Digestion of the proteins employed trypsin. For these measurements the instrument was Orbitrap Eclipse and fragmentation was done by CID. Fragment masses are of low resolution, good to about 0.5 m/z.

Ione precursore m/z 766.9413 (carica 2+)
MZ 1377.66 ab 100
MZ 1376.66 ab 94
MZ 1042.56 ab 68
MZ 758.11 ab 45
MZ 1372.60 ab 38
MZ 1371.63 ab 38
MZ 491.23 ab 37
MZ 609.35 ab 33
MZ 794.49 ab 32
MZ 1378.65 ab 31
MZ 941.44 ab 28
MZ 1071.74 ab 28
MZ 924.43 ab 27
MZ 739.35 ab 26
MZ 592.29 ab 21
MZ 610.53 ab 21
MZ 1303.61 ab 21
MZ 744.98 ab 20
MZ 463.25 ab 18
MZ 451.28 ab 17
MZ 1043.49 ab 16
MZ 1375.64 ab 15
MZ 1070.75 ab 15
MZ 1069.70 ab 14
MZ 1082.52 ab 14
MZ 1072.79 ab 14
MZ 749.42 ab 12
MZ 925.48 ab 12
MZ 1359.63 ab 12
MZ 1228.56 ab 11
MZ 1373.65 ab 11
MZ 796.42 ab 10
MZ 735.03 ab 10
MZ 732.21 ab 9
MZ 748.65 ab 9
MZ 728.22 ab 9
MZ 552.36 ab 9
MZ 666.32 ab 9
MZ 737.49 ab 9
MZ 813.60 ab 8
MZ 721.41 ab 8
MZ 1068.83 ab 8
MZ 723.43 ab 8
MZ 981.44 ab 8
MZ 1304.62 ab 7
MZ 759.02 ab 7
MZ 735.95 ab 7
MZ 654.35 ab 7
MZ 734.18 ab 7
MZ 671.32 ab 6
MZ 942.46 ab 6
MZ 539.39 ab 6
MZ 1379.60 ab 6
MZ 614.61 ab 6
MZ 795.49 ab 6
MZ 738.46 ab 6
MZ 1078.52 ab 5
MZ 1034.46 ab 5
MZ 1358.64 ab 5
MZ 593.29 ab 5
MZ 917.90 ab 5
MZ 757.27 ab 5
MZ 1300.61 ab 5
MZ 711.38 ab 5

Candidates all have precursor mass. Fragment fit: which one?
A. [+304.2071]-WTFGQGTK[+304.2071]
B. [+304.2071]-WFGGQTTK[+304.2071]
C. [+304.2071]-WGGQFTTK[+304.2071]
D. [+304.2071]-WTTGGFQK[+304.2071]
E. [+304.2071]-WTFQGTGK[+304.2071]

(A)
Compare the matched b and y ions: 14 for A, 6 for B, 6 for C, 6 for D and 11 for E.

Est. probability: 99%
What each peak is:
451.28  y1
552.36  y2
609.35  y3
737.49  y4
794.49  y5
941.44  y6
1042.56  y7
491.23  b1
592.29  b2
739.35  b3
796.42  b4
924.43  b5
981.44  b6
1082.52  b7
721.41  b3-H2O
463.25  a1
711.38  a3
758.11  precursor-H2O++
593.29  b2 iso1
795.49  y5 iso1
925.48  b5 iso1
942.46  y6 iso1
1043.49  y7 iso1